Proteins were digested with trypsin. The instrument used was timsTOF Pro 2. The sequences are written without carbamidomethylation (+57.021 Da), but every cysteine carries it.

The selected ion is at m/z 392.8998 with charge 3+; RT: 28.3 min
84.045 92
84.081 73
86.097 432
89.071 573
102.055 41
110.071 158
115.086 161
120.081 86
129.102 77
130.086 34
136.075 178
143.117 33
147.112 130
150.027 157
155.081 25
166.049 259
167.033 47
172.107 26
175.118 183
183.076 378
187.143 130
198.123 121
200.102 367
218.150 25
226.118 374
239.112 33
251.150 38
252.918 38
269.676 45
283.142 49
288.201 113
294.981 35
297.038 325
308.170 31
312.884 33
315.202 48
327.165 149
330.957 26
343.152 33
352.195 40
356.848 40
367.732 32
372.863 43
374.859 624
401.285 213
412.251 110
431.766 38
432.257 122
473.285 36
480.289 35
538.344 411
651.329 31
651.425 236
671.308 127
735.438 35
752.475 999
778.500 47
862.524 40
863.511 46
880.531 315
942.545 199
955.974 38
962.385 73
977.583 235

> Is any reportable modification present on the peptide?
None to report.

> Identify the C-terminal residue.
Arginine, symbol R.

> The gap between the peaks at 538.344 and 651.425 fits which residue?
Taking the difference yields 113.081, in agreement with leucine or isoleucine (L/I), residue mass 113.084.

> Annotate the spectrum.
| m/z | ion |
|---|---|
| 752.48 | y6 |
| 86.10 | imm(L/I) |
| 538.34 | y4 |
| 183.08 | b2-NH3 |
| 226.12 | QP internal |
| 200.10 | b2 |
| 880.53 | y7 |
| 651.43 | y5 |
| 977.58 | y8 |
| 401.29 | y3 |
| 175.12 | y1 |
| 110.07 | imm(H) |
| 327.17 | PQT internal |
| 432.26 | y7-NH3^2 |
| 198.12 | QP-CO internal |
| 288.20 | y2 |
| 84.05 | imm(Q-NH3) |
| 863.51 | y7-NH3 |
| 269.68 | y4^2 |
| 862.52 | y7-H2O |
| 352.20 | TIH internal |
| 251.15 | IH internal |
| 431.77 | y7-H2O^2 |
| 480.29 | y8-H2O^2 |
| 367.73 | y6-H2O^2 |
| 172.11 | a2 |

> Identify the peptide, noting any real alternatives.
AQPQTIHILR
Confidence in the match: 99%

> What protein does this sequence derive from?
60S ribosomal protein L18a (GSPATT00006197001, A0C0M7), residues 130 to 139; it is shared, with other genes numbering 3.

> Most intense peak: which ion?
The ion y6 gives the peak at m/z 752.475; it corresponds to the last 6 residues (TIHILR), charge 1+.

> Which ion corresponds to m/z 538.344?
m/z 538.344 = y4; the last 4 residues (HILR), charge 1+.

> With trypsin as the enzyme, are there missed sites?
There are none.